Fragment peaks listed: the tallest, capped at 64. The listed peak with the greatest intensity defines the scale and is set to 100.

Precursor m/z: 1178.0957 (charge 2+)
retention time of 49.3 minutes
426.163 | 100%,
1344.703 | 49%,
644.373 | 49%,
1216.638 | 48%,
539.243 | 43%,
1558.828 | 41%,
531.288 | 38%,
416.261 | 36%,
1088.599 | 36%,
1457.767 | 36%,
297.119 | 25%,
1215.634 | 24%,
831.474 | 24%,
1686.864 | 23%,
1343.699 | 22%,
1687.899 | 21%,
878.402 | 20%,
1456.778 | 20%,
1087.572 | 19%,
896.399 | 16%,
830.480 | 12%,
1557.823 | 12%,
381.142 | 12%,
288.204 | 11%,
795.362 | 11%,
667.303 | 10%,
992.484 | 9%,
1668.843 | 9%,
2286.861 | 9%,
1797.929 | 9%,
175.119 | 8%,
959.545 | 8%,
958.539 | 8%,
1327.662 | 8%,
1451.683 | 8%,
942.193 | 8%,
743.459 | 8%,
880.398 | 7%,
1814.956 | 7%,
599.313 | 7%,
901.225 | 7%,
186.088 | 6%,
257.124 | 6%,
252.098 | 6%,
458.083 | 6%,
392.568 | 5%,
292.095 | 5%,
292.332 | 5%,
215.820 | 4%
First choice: [Acetyl]-EQELQQTLQQEQSVLDQLR
Conf.: 0.99
Other possibilities: none in contention
Mods: acetylation on the N-terminus; Precursor error: +2.3 ppm; Matched intensity: 31%; Bond coverage: 12 of 18; Protein's organism: Homo sapiens; Residues the ladder does not order: E1-Q6, S13-V14
Explained peaks:
175.12	y(1)
288.20	y(2)
416.26	y(3)
531.29	y(4)
644.37	y(5)
830.48	y(7)
958.54	y(8)
1087.57	y(9)
1215.63	y(10)
1343.70	y(11)
1456.78	y(12)
1557.82	y(13)
599.31	y(10)-H2O++
1668.84	y(14)-NH3
959.55	y(8) 13C

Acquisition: The sample was taken from Homo sapiens. Sample details: run type: fraction series; strain: MHCC97H; material: cells; health: hepatocellular carcinoma; method: Q Exactive, data-dependent LC-MS/MS; fraction: fraction 4. The method of fragmentation was HCD.